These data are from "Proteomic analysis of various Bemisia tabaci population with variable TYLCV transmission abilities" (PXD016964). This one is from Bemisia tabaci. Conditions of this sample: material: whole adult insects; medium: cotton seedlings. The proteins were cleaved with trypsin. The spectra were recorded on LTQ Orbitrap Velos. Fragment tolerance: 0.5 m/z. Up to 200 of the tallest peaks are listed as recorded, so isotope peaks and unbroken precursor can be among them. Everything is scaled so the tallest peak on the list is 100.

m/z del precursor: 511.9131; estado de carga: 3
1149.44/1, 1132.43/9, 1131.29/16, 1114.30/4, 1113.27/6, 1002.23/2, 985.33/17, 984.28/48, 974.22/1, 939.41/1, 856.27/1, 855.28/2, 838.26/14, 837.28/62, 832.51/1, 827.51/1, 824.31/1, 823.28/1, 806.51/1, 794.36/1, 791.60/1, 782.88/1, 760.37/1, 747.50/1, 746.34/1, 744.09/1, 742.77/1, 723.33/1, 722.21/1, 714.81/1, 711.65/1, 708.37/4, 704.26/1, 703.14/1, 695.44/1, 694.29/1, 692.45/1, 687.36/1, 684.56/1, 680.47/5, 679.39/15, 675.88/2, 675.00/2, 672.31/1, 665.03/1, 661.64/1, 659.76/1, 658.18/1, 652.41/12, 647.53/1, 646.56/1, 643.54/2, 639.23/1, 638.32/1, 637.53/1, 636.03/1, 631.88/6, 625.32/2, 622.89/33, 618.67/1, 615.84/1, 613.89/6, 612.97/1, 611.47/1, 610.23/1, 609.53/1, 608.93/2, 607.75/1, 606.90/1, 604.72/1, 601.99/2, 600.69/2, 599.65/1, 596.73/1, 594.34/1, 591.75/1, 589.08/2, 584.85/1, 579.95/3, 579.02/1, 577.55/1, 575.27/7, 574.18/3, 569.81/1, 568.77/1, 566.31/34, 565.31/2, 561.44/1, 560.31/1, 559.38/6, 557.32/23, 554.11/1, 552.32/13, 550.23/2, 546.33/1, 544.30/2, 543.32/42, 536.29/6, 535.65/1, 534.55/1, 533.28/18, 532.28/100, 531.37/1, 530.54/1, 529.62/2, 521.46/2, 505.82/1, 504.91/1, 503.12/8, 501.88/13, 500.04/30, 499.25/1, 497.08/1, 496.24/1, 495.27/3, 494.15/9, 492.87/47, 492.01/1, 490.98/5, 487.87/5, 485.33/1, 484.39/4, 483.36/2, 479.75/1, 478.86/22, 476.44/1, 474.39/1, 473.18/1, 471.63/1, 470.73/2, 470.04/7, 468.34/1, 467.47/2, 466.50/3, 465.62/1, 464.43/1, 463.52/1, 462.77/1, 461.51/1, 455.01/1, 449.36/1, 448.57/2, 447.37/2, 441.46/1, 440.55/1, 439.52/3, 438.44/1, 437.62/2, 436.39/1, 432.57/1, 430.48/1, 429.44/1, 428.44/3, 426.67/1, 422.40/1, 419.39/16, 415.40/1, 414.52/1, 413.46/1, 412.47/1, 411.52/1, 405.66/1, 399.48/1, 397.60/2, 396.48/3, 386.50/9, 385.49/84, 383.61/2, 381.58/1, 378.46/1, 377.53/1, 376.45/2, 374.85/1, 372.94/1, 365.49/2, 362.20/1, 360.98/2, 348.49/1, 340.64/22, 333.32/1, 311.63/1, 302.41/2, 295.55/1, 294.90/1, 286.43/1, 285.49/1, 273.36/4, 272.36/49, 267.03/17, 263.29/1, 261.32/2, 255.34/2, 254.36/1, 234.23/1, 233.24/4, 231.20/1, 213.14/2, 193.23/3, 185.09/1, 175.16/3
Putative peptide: ETWHWDFFIPR, probability 0.99
Modified residues: none
Chemical formula: C76H96N18O17
Precursor error: -1.7 ppm
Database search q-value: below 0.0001
Measured neutral mass: 1532.717 Da
Stretches of unproven order: E1-T2, W5-D6
Annotated peaks: 175.16 is y1, 193.23 is y3^2, 267.03 is y4^2, 272.36 is y2, 340.64 is y5^2, 385.49 is y3, 386.50 is y3 M+1, 419.39 is b6-18^2, 428.44 is b6^2, 490.98 is y7^2, 492.87 is b7-18^2, 501.88 is b7^2, 532.28 is y4, 533.28 is y4 M+1, 536.29 is b4-18, 559.38 is y8^2, 566.31 is b8-18^2, 575.27 is b8^2, 622.89 is b9-18^2, 631.88 is b9^2, 652.41 is y9^2, 679.39 is y5, 855.28 is b6, 856.27 is b6 M+1